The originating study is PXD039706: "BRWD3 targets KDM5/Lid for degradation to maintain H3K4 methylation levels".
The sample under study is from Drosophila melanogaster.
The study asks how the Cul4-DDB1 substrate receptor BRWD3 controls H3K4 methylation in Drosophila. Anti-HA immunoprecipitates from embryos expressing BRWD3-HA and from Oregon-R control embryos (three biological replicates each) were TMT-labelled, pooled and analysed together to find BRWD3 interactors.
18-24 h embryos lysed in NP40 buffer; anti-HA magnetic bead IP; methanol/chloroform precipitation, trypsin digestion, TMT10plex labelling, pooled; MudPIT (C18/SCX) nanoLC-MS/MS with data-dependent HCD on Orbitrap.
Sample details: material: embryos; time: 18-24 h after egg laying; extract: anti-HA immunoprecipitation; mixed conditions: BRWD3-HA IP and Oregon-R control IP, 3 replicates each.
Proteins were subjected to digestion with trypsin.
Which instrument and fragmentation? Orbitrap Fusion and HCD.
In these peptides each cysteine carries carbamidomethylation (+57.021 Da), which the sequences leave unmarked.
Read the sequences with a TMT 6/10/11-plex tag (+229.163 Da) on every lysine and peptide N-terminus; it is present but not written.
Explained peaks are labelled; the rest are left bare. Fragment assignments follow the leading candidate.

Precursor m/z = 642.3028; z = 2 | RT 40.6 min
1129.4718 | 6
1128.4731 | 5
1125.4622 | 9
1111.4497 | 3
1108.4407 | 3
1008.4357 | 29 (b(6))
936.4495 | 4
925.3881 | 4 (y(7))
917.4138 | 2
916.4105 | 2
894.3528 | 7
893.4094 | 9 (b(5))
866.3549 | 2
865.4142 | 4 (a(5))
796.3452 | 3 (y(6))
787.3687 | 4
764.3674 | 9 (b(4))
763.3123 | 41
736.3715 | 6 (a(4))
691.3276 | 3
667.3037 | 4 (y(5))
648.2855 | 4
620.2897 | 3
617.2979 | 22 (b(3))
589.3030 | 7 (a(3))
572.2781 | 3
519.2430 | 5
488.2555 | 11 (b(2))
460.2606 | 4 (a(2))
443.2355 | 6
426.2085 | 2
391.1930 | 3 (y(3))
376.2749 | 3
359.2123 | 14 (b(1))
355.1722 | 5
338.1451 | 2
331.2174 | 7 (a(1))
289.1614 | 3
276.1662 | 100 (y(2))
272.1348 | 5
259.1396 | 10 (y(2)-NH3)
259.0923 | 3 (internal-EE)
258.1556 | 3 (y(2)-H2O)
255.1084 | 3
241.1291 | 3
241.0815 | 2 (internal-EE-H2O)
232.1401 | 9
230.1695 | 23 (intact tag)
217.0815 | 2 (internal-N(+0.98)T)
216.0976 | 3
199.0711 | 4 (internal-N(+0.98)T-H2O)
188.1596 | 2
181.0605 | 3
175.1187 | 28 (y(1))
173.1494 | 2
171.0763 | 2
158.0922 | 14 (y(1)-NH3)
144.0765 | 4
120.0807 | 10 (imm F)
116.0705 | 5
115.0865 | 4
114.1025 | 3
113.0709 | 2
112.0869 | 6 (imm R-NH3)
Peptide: EEEFEN(+0.98)TR 99%
Formula: C51[13C]4H83N12[15N]O22
Theoretical neutral mass: 1282.5880 Da
Precursor error: +2.4 ppm
Explained intensity: 66%
Backbone bonds with an ion: 7 of 7
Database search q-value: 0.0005
Observed mass: 1282.591 Da
Order not shown by the fragments: none